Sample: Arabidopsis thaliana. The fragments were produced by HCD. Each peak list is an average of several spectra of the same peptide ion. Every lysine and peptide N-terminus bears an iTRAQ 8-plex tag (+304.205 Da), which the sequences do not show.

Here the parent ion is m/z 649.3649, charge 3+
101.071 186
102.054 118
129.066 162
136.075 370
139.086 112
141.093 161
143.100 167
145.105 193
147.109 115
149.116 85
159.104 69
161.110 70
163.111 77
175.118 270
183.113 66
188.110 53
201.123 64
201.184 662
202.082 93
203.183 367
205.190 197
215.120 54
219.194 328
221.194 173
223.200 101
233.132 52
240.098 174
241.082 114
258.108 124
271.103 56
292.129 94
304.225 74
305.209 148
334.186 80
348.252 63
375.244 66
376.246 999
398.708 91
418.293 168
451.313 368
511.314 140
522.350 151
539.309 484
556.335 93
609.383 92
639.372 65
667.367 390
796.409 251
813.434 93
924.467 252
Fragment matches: 376.246 is b_1, 539.309 is b_2, 667.367 is b_3, 136.075 is Imm-Y, 451.313 is y_1, 924.467 is b_5, 796.409 is b_4, 101.071 is Imm-Q, 240.098 is internal QE-H2O, 522.350 is y_2, 305.209 is tag ion, 511.314 is a_2, 258.108 is internal QE, 102.054 is Imm-E, 292.129 is internal YQ, 202.082 is internal SN, 609.383 is y_3, 183.113 is internal LS-H2O, 639.372 is a_3, 201.123 is internal LS, 348.252 is a_1
Ranked matches:
* AYQEQVLSNSAK: 0.99
Elemental formula: C71[13C]14H140N22[15N]2O27; Cleavages seen: 8 of 11; Taxon: Arabidopsis thaliana; Stretches of unproven order: V6-N9